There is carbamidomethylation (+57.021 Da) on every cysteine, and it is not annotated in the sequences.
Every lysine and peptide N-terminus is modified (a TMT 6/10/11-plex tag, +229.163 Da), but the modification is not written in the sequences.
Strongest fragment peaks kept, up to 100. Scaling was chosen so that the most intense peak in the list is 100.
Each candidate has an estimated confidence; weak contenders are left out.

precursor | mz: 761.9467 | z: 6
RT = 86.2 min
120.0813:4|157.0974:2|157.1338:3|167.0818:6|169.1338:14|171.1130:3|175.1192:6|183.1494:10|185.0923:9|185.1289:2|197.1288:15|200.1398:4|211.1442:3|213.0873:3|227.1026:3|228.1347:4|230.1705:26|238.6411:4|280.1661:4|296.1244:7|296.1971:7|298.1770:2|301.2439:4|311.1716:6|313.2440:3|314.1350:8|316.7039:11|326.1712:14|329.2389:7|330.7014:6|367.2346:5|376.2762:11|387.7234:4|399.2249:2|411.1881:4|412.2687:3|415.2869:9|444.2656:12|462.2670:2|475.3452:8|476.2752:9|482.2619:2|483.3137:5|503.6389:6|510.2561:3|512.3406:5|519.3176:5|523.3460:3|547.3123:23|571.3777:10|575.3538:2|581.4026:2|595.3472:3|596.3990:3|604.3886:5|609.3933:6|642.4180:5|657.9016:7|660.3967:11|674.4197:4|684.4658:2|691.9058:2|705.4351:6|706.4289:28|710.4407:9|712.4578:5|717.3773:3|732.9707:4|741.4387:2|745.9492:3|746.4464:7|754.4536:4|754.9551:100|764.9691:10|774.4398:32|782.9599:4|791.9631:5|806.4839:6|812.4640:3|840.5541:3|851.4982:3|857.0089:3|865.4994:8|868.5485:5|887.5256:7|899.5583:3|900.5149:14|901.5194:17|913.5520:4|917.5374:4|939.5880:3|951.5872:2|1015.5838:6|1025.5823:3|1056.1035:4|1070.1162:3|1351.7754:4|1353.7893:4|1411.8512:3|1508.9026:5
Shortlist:
* VM(ox)AINLAGVGKPSLPSEPVVALDPIDPPGKPEVISVTR | high
Elemental formula: C198[13C]12H352N47[15N]3O59S | Bonds covered: 21 of 37 | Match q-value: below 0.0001 | From protein: Titin (Ttn, A2ASS6)
What each peak is: 157.0974 int. GV; 157.1338 int. AI-CO; 167.0818 int. PS-H2O; 169.1338 int. PV-CO; 171.1130 int. VA; 175.1192 y1; 183.1494 int. LP-CO; 185.0923 int. PS; 185.1289 int. AI; 197.1288 int. PV; 200.1398 int. IN-CO; 211.1442 int. LP; 213.0873 int. DP; 227.1026 int. EP; 228.1347 int. IN; 230.1705 whole tag; 280.1661 int. PSL-H2O; 296.1244 int. PSE-H2O; 296.1971 int. PVV; 298.1770 int. PSL; 301.2439 a1; 314.1350 int. PSE; 326.1712 int. EPV; 329.2389 b1; 367.2346 int. PVVA; 399.2249 int. VALD; 411.1881 int. PSEP; 415.2869 int. GK; 462.2670 y4; 476.2752 b2; 482.2619 int. PSLPS; 483.3137 b3-CH4SO; 503.6389 y12 3+; 510.2561 int. PSEPV; 512.3406 int. GKP; 519.3176 a3; 547.3123 b3; 571.3777 int. GVGK; 575.3538 y5; 595.3472 int. PVVALD; 596.3990 b4-CH4SO; 609.3933 int. PPGK; 657.9016 y10 2+; 660.3967 b4; 674.4197 y6; 706.4289 y11 2+; 710.4407 b5-CH4SO; 745.9492 y12-H2O 2+; 746.4464 y12-NH3 2+; 754.9551 y12 2+; 764.9691 b11 2+; 774.4398 b5; 812.4640 y13 2+; 857.0089 b13 2+; 887.5256 b6; 900.5149 y8; 913.5520 b14 2+; 917.5374 y15 2+; 951.5872 b8-CH4SO; 1015.5838 b8; 1070.1162 b17 2+; 1411.8512 y11; 1508.9026 y12

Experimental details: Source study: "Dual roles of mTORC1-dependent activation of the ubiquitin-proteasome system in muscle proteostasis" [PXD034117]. The sample material stems from Mus musculus. Experimental condition: material: skeletal muscle. Peptides were produced with trypsin as the protease. Which instrument? Q Exactive HF.